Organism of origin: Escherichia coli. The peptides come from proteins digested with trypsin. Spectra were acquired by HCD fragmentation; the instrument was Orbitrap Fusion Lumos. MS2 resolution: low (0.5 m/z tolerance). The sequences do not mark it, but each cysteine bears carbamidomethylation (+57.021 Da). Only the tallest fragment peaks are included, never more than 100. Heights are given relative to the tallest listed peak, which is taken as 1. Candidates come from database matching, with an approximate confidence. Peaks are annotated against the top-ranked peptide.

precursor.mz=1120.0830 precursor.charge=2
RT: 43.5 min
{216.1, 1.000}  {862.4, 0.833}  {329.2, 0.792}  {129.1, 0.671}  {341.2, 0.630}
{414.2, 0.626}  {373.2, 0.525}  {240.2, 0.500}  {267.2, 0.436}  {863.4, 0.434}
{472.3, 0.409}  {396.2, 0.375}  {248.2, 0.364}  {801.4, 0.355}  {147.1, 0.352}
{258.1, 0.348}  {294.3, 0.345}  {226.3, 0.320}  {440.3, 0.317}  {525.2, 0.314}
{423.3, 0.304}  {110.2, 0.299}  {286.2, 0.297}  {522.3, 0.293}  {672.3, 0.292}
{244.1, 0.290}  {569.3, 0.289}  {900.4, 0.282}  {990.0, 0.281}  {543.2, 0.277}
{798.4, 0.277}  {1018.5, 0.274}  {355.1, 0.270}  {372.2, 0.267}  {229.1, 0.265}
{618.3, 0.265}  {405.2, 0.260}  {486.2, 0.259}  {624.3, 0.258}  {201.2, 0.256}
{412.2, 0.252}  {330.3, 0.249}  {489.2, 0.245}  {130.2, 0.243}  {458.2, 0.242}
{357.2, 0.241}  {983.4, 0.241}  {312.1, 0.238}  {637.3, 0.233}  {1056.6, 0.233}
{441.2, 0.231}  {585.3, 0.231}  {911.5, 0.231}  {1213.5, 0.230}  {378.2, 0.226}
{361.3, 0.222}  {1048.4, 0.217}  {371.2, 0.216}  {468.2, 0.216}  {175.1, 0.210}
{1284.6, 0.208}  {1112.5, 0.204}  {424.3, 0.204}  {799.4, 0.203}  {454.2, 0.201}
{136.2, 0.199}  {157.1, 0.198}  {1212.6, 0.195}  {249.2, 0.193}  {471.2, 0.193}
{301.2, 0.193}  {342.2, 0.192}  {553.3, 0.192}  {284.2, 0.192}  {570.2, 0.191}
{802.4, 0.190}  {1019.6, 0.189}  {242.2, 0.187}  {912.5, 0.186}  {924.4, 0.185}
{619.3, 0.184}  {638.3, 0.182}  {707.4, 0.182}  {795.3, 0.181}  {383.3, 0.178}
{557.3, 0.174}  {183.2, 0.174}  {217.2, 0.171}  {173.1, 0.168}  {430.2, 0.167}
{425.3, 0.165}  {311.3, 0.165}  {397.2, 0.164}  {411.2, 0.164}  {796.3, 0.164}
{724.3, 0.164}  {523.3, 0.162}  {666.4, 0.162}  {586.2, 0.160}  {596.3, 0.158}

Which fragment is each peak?
147.1: y1
248.2: y2
361.3: y3
489.2: y4
618.3: y5
1018.5: y9
1212.6: y11
201.2: b2
258.1: b3
357.2: b4
486.2: b5
585.3: b6
672.3: b7
129.1: y1-18
183.2: b2-18
240.2: b3-18
468.2: b5-18
173.1: a2
329.2: a4
458.2: a5
557.3: a6
110.2: H immonium
1019.6: y9 M+1

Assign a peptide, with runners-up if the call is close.
1. LSGVEVSGNLAGHSAEIEQLTK | confident, 99%

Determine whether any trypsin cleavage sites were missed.
The peptide contains none.

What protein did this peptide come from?
Outer membrane protein assembly factor BamA (bamA, P0A942), residues 268 to 289.

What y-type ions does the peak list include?
y1, y2, y3, y4, y5, y9 and y11.